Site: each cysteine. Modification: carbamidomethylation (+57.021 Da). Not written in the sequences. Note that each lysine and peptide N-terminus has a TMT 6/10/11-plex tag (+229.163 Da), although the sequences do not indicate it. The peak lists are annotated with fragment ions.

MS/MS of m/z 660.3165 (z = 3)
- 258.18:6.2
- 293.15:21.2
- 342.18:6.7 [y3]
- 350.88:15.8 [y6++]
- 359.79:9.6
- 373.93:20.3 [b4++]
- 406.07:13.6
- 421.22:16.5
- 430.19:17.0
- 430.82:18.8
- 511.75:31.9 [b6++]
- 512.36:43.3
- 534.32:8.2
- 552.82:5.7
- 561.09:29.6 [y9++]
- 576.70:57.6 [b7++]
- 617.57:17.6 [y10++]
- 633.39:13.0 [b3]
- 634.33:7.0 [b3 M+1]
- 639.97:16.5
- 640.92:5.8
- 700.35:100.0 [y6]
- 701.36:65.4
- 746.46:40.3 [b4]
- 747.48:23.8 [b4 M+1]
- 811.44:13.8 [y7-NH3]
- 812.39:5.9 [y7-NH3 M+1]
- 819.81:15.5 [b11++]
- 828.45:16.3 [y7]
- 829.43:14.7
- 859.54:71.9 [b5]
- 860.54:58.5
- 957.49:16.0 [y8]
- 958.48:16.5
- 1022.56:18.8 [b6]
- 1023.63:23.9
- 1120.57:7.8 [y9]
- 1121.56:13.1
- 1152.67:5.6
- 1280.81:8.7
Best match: GCWILYEQPNFEGH [99%]
Chemical formula: C88[13C]4H128N21[15N]O25S
Mass error: +1.5 ppm
Intensity explained: 58%
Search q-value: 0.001
Taxon: Homo sapiens
Specificity: one end was not made by the enzyme
Residues whose order the peaks leave open: G1-W3, P9-F11, E12-H14

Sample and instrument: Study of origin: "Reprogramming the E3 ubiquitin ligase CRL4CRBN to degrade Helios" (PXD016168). The sample was sourced from Homo sapiens. Sample details: run type: fraction series; strain: Jurkat; material: cells; health: T-cell acute lymphoblastic leukemia cell line; time: 4 hours; tmt channels: vehicle (DMSO) x3, ALV1 1 µM, ALV2 1 µM; fraction: 12. The proteins underwent trypsin digestion. Note that the data were acquired on Orbitrap Fusion Lumos with CID fragmentation. Low-resolution MS/MS; allow 0.5 m/z on fragment masses.